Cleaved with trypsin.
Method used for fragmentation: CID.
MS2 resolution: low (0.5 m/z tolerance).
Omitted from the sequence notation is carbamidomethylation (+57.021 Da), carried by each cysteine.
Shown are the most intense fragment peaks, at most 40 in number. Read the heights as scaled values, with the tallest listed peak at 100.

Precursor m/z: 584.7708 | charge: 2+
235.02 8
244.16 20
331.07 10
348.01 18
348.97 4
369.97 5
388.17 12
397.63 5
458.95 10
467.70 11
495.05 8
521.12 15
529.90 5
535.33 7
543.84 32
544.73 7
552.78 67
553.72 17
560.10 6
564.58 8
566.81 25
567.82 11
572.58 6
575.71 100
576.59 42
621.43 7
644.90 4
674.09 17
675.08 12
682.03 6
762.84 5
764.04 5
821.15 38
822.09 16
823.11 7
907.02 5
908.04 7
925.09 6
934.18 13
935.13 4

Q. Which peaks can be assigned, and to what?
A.
mz,ion
244.16,y(2) +PK
331.07,y(3) +S
388.17,y(4) +G
458.95,y(5) +A
560.10,y(6) +T
674.09,y(7) +N
821.15,y(8) +M(+15.99)
934.18,y(9) +I
467.70,y(9)(2+)
235.02,b(2) +M(+15.99)S
348.01,b(3) +I
495.05,b(4) +M(+15.99)
925.09,b(9)
369.97,y(4)-H2O
764.04,b(7)-NH3
575.71,parent-H2O(2+)
822.09,y(8) M+1
935.13,y(9) M+1

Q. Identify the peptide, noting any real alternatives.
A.
1) M(+15.99)SIM(+15.99)NTAGSPK, 0.99

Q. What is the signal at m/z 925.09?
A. The m/z 925.09 peak is b(9), meaning the first 9 residues (MSIMNTAGS), charge 1+.

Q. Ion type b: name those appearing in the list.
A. b2, b3, b4 and b9.

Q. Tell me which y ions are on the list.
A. y2, y3, y4, y5, y6, y7, y8 and y9.